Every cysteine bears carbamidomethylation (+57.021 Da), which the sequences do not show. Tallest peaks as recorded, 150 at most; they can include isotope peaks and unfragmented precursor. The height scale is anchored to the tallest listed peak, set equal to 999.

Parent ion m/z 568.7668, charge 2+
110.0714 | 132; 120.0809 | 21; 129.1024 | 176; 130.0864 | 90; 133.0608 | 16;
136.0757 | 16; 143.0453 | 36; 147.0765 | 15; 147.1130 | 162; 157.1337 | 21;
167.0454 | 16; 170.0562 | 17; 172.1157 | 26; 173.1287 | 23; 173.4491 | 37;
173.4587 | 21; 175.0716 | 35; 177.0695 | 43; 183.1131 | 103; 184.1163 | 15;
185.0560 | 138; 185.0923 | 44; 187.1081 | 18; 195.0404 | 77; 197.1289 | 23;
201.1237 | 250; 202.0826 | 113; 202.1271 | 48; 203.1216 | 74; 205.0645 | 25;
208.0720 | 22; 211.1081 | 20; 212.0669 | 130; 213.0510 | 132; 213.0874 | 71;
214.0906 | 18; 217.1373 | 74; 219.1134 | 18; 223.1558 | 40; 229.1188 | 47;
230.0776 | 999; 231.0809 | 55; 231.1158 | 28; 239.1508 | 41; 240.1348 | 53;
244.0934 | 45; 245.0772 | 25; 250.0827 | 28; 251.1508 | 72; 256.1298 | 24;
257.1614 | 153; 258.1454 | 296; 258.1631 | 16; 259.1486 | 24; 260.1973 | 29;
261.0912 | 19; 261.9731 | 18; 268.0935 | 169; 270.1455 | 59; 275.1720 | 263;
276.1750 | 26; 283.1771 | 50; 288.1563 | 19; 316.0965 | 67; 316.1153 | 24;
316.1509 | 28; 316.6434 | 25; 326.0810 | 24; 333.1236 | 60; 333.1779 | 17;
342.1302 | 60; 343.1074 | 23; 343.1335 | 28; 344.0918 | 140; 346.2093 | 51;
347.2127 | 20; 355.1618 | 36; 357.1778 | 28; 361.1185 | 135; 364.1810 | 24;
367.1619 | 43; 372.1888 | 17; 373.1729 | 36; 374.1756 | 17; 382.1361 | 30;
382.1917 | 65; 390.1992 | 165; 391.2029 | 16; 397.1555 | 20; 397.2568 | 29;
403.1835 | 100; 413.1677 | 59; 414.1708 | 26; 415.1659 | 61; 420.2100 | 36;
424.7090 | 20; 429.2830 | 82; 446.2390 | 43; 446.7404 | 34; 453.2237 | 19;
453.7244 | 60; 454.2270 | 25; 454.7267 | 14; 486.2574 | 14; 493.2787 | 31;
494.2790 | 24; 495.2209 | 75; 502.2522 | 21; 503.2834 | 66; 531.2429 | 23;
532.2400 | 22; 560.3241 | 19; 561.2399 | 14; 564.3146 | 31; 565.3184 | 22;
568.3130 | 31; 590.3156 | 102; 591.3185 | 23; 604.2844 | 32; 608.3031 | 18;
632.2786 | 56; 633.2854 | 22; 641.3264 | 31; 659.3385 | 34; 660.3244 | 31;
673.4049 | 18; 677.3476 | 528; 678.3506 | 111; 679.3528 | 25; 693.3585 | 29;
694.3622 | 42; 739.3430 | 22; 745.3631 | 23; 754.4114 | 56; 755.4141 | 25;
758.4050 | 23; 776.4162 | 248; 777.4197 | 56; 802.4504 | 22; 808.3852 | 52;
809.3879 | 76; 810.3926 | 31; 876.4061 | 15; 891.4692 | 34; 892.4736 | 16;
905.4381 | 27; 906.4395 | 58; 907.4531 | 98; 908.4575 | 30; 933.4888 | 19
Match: DNMVSSLDQK
Conf.: confident, 99%
PTMs: none | Calculated monoisotopic mass: 1135.5179 Da | Explained intensity: 61% | Bond coverage: 8 of 9 | Taxon: Fusobacterium nucleatum | Residues whose order the peaks leave open: D1-N2
Matched peaks: 129.1024 y1-H2O, 130.0864 y1-NH3, 147.0765 int(SS-CO), 147.1130 y1, 173.1287 int(SL-CO), 175.0716 int(SS), 183.1131 int(SL-H2O), 184.1163 int(SL-H2O) M+1, 187.1081 int(VS), 201.1237 int(SL), 202.0826 a2, 202.1271 int(SL) M+1, 203.1216 int(MV-CO), 212.0669 b2-H2O, 213.0510 b2-NH3, 230.0776 b2, 231.0809 b2 M+1, 231.1158 int(MV), 244.0934 int(DQ), 257.1614 y2-H2O, 258.1454 y2-NH3, 258.1631 y2-H2O M+1, 259.1486 y2-NH3 M+1, 270.1455 int(SSL-H2O), 275.1720 y2, 276.1750 y2 M+1, 288.1563 int(SSL), 316.1509 int(SLD), 333.1236 a3, 343.1074 b3-H2O, 344.0918 b3-NH3, 357.1778 int(LDQ), 361.1185 b3, 372.1888 y3-H2O, 373.1729 y3-NH3, 374.1756 y3-NH3 M+1, 390.1992 y3, 391.2029 y3 M+1, 403.1835 int(SSLD), 486.2574 y4-NH3, 502.2522 y9-H2O++, 503.2834 y4, 590.3156 y5, 591.3185 y5 M+1, 659.3385 y6-H2O, 660.3244 y6-NH3, 677.3476 y6, 678.3506 y6 M+1, 679.3528 y6 M+2, 758.4050 y7-H2O, 776.4162 y7, 777.4197 y7 M+1, 907.4531 y8, 908.4575 y8 M+1
Likely co-fragmented peptide: EVPDEAFAQK/2 at m/z 567.28, with 229.1188 b2, 346.2093 y3, 493.2787 y4, 564.3146 y5, 693.3585 y6, 808.3852 y7, 905.4381 y8

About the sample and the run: The biological material was derived from Fusobacterium nucleatum subsp. nucleatum ATCC 23726. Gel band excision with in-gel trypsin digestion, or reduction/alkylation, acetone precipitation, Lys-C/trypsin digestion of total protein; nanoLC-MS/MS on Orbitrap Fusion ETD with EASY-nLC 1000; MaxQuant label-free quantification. Sample conditions: strain: ATCC 23726; material: cells; genome: NZ_CP028109.1. Digested with trypsin. Instrument = Orbitrap Fusion; fragmentation = HCD.